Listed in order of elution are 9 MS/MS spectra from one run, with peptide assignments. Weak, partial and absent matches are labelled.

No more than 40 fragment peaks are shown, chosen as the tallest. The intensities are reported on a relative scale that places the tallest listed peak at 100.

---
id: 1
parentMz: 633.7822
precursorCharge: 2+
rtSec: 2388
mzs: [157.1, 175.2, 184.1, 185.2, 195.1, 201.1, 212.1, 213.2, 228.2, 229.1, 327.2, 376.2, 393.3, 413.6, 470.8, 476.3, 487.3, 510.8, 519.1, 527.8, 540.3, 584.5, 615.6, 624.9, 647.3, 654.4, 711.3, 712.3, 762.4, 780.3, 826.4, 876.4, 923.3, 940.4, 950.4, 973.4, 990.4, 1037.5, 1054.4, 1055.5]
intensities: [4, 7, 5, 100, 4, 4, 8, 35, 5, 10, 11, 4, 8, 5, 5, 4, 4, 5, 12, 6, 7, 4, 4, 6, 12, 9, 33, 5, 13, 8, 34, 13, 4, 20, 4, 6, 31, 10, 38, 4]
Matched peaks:
mz,ion
175.2,y1
393.3,y2
540.3,y3
826.4,y6
940.4,y7
470.8,y7(2+)
1054.4,y8
527.8,y8(2+)
213.2,b2
327.2,b3
157.1,y1-H2O
376.2,y2-NH3
923.3,y7-NH3
1037.5,y8-NH3
195.1,b2-H2O
185.2,a2
624.9,precursor-H2O(2+)
1055.5,y8 M+1
Top candidate: VINNNGDM(ox)W(diox)R - strong
Theoretical neutral mass: 1265.5459 Da; Observed mass: 1265.550 Da

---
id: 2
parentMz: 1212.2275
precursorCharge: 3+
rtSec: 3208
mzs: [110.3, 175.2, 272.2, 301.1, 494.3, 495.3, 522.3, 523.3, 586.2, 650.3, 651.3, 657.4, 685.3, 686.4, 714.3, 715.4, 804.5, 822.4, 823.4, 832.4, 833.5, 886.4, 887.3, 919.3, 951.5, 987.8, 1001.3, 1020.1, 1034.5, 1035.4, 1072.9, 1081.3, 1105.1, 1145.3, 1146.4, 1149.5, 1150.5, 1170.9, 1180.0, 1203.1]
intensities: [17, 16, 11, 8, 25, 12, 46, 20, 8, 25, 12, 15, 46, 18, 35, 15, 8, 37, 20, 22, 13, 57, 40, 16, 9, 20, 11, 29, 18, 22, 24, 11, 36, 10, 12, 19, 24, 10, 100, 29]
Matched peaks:
mz,ion
175.2,y1
951.5,y9
886.4,b10
301.1,a3
272.2,y2 or b2
110.3,Imm-H
887.3,b10 M+1
Top candidate: DRGGATGTVAASQGFASGMEARQGGDSSAGSVHDSPPR picked at isotope +3 - weak
Observed mass: 3633.661 Da (M+3 peak)

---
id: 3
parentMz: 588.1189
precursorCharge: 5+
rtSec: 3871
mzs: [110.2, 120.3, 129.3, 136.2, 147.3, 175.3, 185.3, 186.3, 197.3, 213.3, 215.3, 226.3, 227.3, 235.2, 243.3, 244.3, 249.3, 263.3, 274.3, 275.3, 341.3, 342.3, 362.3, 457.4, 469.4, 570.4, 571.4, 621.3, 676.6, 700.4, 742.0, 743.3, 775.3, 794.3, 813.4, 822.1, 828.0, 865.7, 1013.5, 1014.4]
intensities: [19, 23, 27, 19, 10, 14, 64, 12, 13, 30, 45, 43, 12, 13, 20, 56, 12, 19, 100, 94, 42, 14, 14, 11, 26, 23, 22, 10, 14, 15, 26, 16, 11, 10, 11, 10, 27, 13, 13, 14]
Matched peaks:
mz,ion
147.3,y1
244.3,y2
469.4,y4
235.2,y4(2+)
742.0,y12(2+)
794.3,y20(3+)
828.0,y21(3+)
865.7,y22(3+)
213.3,b2
129.3,y1-H2O
226.3,y2-H2O
185.3,a2
775.3,y19(3+) or b14-H2O(2+)
110.2,Imm-H
136.2,Imm-Y
Top candidate: VLEITGPHSYEQVLQHVHHYVPKPK picked at isotope +1 - strong; alternatively VLEITGPHSYEQVLEHVHHYVPKPK - very weak
More than one sequence is compatible with the scan.
Theoretical neutral mass: 2934.5504 Da; Observed mass: 2935.558 Da (M+1 peak)

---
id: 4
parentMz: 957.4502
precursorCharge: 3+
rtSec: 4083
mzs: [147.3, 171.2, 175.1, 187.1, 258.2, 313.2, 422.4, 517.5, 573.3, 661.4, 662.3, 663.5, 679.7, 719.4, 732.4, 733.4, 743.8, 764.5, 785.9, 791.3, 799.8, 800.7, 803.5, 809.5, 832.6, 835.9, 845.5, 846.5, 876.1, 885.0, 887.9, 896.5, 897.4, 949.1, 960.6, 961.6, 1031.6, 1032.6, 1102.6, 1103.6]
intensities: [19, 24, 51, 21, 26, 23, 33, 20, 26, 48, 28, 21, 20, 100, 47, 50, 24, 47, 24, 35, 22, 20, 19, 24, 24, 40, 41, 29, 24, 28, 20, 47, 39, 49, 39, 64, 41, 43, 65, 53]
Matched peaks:
mz,ion
175.1,y1
661.4,y6
732.4,y7
845.5,y8
960.6,y9
1031.6,y10
1102.6,y11
896.5,y25(3+)
313.2,b3
764.5,b13(2+)
799.8,b14(2+)
885.0,b16(2+)
573.3,y5-NH3
876.1,b16-H2O(2+)
846.5,y8 M+1
1103.6,y11 M+1
Top candidate: LAQM(ox)Q(deam)QLSHQDDDAAVAADLAAQTGER - very weak; alternatively LAQM(ox)QQ(deam)LSHQDDDAAVAADLAAQTGER - very weak; alternatively LAQM(ox)QQLSHQ(deam)DDDAAVAADLAAQTGER - very weak
Too few site-determining ions to place the modification firmly.
Observed mass: 2869.329 Da

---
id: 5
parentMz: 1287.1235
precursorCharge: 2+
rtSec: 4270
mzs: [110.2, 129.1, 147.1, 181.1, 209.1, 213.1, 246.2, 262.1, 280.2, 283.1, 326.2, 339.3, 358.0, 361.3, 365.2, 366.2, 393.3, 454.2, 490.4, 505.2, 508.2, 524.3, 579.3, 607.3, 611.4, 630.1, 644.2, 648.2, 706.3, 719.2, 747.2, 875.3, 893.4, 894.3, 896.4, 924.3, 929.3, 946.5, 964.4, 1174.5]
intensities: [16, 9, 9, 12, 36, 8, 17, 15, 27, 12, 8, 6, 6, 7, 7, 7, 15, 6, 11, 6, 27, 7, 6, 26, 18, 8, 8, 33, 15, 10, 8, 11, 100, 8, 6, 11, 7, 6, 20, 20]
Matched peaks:
mz,ion
147.1,y1
246.2,y2
361.3,y3
524.3,y4
611.4,y5
893.4,y8
964.4,y9
1174.5,y11
209.1,b2
280.2,b3
393.3,b4
508.2,b5
607.3,b6
706.3,b7
924.3,b8
129.1,y1-H2O
875.3,y8-H2O
946.5,y9-H2O
262.1,b3-H2O
490.4,b5-H2O
181.1,a2
365.2,a4
579.3,a6
896.4,a8
894.3,y8 M+1
Top candidate: HAAIDVVW(diox)M(ox)AEQPLAPGQSYDVK - strong
Theoretical neutral mass: 2572.2268 Da; Observed mass: 2572.232 Da

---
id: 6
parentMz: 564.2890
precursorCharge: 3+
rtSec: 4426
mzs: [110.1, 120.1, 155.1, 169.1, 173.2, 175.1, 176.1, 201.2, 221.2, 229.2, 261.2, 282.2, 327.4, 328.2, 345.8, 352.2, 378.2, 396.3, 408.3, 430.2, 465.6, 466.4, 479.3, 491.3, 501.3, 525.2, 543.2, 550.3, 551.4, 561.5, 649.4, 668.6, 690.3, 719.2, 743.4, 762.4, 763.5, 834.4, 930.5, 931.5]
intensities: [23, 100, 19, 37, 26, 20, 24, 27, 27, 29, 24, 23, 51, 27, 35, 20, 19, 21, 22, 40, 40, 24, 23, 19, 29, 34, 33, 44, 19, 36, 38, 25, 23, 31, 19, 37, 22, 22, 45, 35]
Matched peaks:
mz,ion
261.2,y3
408.3,y4
479.3,y5
550.3,y6
649.4,y7
762.4,y8
930.5,y10
501.3,y11(2+)
155.1,b2
543.2,b6
690.3,b7
396.3,b5-H2O
525.2,b6-H2O
743.4,b8-H2O
465.6,b10(2+) or y10(2+)
120.1,Imm-F
551.4,y6 M+1
763.5,y8 M+1
Top candidate: (+26)-AGATSEM(ox)APALVAAFGGK - moderate
Observed mass: 1689.845 Da

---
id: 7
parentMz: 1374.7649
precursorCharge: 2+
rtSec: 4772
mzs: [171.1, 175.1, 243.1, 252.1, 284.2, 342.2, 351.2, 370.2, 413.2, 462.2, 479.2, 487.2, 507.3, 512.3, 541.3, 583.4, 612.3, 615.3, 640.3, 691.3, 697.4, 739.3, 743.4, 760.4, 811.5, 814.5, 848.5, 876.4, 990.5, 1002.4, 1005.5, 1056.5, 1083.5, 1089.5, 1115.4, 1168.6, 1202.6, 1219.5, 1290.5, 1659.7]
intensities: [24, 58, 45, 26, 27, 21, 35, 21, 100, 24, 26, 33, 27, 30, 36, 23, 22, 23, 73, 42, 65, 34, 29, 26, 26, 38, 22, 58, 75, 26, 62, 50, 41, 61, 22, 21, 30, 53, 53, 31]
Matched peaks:
mz,ion
175.1,y1
487.2,y4
697.4,y6
811.5,y7
1056.5,y10
1219.5,y11
1290.5,y12
1659.7,y15
1005.5,y18(2+)
1083.5,y20(2+)
1168.6,y22(2+)
171.1,b2
284.2,b3
413.2,b4
512.3,b5
583.4,b6
640.3,b7
739.3,b8
876.4,b9
990.5,b10
1089.5,b11
1202.6,b12
612.3,a7
848.5,a9
Top candidate: AVLEVAGVHNVLAK(cam)AYGSTNPINVVR - moderate
Observed mass: 2747.515 Da

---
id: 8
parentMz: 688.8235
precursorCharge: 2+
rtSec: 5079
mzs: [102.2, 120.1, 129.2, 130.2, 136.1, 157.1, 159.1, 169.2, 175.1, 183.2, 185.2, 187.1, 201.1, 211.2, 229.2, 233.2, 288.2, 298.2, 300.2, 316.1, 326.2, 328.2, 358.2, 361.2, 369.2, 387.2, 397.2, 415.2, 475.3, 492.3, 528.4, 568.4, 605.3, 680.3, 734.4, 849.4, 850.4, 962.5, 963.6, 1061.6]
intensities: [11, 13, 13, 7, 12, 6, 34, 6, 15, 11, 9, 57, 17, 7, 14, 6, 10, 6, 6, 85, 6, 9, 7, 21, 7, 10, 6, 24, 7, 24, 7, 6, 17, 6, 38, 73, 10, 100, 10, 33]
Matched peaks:
mz,ion
175.1,y1
361.2,y3
492.3,y4
605.3,y5
734.4,y6
849.4,y7
962.5,y8
1061.6,y9
187.1,b2
316.1,b3
415.2,b4
528.4,b5
157.1,y1-H2O
475.3,y4-NH3
169.2,b2-H2O
298.2,b3-H2O
397.2,b4-H2O
159.1,a2
288.2,a3
387.2,a4
850.4,y7 M+1
963.6,y8 M+1
Top candidate: DAQ(deam)VLDELMGER - very strong
Theoretical neutral mass: 1375.6289 Da; Observed mass: 1375.632 Da

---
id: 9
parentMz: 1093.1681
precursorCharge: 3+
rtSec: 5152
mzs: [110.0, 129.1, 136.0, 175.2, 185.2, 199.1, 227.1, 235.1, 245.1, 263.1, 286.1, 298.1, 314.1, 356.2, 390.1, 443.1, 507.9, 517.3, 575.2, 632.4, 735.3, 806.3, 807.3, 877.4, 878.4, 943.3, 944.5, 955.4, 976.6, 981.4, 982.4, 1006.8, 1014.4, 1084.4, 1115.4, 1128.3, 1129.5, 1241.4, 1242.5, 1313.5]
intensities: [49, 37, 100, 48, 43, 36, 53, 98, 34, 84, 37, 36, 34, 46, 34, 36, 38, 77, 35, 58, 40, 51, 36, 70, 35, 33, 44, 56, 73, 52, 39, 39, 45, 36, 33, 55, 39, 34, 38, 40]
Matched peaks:
mz,ion
175.2,y1
575.2,y5
735.3,y6
806.3,y7
877.4,y8
1014.4,y9
1115.4,y10
976.6,y26(3+)
263.1,b2
235.1,a2
507.9,y9(2+) or y14(3+)
110.0,Imm-H
136.0,Imm-Y
Top candidate: YVSPEEFDEM(ox)KAEALAMGFTHAAC(cam)GPFVR picked at isotope +1 - moderate; alternatively YVSPEEFDEMKAEALAM(ox)GFTHAAC(cam)GPFVR picked at isotope +1 - very weak
Too few site-determining ions to place the modification firmly.
Observed mass: 3276.482 Da (M+1 peak)

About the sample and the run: Source organism: Salmonella phage SPN3US. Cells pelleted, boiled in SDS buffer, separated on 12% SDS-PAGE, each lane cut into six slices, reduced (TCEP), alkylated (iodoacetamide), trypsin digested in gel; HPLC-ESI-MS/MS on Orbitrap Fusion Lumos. Experimental condition: material: cells; medium: M9CA medium with glucose. Proteolysis was carried out with trypsin. The instrument in this experiment was Orbitrap Fusion Lumos. Low-resolution MS/MS; allow 0.5 m/z on fragment masses.